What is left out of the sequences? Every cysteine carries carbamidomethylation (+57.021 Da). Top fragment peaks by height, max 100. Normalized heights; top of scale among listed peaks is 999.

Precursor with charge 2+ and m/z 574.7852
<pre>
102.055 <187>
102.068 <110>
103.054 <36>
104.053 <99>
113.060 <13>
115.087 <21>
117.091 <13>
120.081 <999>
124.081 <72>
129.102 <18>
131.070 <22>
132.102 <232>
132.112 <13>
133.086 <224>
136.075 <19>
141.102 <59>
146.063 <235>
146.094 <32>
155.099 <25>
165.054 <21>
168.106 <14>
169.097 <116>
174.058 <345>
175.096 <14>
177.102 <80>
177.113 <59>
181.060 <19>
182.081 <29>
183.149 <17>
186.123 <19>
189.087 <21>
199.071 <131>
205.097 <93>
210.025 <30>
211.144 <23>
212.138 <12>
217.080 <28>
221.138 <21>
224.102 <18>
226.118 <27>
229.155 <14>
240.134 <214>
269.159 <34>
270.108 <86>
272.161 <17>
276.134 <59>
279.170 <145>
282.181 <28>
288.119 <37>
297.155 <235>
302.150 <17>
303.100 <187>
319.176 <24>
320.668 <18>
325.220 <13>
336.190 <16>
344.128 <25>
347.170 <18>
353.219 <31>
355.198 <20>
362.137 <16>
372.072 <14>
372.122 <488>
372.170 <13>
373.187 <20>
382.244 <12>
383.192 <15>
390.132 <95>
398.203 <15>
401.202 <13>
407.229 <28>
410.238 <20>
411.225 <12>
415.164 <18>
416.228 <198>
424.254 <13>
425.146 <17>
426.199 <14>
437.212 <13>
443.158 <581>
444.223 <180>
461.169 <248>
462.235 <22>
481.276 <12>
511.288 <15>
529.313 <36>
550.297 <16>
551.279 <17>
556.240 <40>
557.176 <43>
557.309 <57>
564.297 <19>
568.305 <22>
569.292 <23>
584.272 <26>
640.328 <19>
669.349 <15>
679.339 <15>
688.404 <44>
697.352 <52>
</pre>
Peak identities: 102.06 [imm. E], 104.05 [imm. M], 120.08 [imm. F], 132.10 [y1], 141.10 [int(PA-CO)], 146.06 [a1], 169.10 [int(PA)], 174.06 [b1], 177.10 [int(GF-CO)], 183.15 [int(LP-CO)], 189.09 [int(ES-CO)], 199.07 [int(ES-H2O)], 205.10 [int(GF)], 211.14 [int(LP)], 217.08 [int(ES)], 240.13 [int(PAA)], 270.11 [int(ESA-H2O)], 272.16 [int(SAL)], 276.13 [int(AGF)], 279.17 [y2], 282.18 [int(ALP)], 288.12 [int(ESA)], 297.16 [int(PAAG)], 303.10 [b2], 336.19 [y3], 347.17 [int(AAGF)], 353.22 [int(ALPA)], 362.14 [a3], 372.12 [b3-H2O], 390.13 [b3], 401.20 [int(ESAL)], 407.23 [y4], 443.16 [b4-H2O], 444.22 [int(PAAGF)], 461.17 [b4], 556.24 [b5-H2O], 688.40 [y7]
Ranked matches:
#1 [Acetyl]-MESALPAAGFL, 99%
Modifications: acetylation on the N-terminus | Molecular formula: C52H81N11O16S | Precursor mass error: -2.2 ppm | Intensity explained: 75% | Backbone bonds with an ion: 8 of 10 | Source protein: Very-long-chain 3-oxoacyl-CoA reductase (HSD17B12, Q53GQ0) | Position in protein: 1-11 | Protein's organism: Homo sapiens | Precursor neutral mass: 1147.556 Da

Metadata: Sample organism: Homo sapiens. Conditions of this sample: material: prefrontal cortex, sarkosyl-insoluble filament extract; clinical group: FTLD-TDP type C; extract: sarkosyl-insoluble, chymotrypsin digest; fraction: 4. The digestion used chymotrypsin. The spectra come from Q Exactive Plus, and fragmentation was by HCD.